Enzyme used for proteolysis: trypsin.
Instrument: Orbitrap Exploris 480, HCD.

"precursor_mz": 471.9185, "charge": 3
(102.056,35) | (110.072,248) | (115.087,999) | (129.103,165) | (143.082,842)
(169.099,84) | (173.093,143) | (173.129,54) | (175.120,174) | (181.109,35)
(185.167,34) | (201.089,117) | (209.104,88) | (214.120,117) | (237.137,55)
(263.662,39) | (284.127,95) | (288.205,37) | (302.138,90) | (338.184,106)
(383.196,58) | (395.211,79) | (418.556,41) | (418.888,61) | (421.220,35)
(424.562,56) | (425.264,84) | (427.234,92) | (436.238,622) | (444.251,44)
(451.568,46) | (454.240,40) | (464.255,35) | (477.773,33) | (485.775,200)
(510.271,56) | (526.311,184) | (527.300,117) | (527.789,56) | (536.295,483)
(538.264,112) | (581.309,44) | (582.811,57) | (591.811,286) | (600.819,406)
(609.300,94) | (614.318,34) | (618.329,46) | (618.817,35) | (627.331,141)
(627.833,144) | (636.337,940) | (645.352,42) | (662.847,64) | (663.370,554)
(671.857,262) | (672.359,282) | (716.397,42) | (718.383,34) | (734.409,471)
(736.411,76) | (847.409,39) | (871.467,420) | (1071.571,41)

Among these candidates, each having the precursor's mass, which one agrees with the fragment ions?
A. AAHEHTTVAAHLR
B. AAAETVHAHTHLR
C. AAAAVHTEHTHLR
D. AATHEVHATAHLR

Answer: B
Matched b and y fragment ions: 7 for A, 16 for B, 11 for C and 7 for D.

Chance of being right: 99%
Ions assigned:
102.056 immonium E
110.072 immonium H
115.087 a2
143.082 b2
173.093 int(AE-CO)
175.120 y1
181.109 int(HA-CO)
201.089 int(AE)
209.104 int(HA)
214.120 b3
237.137 int(VH)
263.662 y4 2+
284.127 int(AET-H2O)
288.205 y2
302.138 int(AET)
338.184 int(TVH)
424.562 y11 3+
425.264 y3
427.234 y7-H2O 2+
436.238 y7 2+
485.775 y8 2+
526.311 y4
527.789 y9-NH3 2+
536.295 y9 2+
591.811 y10-H2O 2+
600.819 y10 2+
627.331 y11-H2O 2+
627.833 y11-H2O 2+ 13C
636.337 y11 2+
662.847 y12-H2O 2+
663.370 y5
671.857 y12 2+
672.359 y12 2+ 13C
716.397 y6-H2O
734.409 y6
871.467 y7